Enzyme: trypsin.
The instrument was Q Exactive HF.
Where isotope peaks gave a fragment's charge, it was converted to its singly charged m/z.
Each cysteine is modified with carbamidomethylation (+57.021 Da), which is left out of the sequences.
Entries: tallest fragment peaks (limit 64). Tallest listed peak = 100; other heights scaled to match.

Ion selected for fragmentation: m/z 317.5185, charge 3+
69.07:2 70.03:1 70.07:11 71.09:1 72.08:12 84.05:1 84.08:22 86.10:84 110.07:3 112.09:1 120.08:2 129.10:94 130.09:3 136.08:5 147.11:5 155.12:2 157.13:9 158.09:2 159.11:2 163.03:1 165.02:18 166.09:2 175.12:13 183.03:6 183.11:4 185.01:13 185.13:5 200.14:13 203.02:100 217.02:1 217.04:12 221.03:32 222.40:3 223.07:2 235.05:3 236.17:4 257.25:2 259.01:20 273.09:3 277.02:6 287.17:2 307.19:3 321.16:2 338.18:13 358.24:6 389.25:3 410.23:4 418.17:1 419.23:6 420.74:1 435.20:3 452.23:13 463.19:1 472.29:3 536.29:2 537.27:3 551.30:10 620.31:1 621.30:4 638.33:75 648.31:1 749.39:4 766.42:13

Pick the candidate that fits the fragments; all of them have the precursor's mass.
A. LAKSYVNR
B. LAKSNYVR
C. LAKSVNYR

Option C: LAKSVNYR.

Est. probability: 99%
Fragment assignments:
72.08 immonium V
84.08 immonium K-NH3
86.10 immonium L/I
112.09 immonium R-NH3
136.08 immonium Y
157.13 a2
158.09 y1-NH3
175.12 y1
185.13 b2
200.14 int. AK
287.17 int. AKS
307.19 b6 2+
321.16 y2-NH3
338.18 y2
410.23 y7-H2O 2+
419.23 y7 2+
435.20 y3-NH3
452.23 y3
551.30 y4
620.31 y5-H2O
621.30 y5-NH3
638.33 y5
749.39 y6-NH3
766.42 y6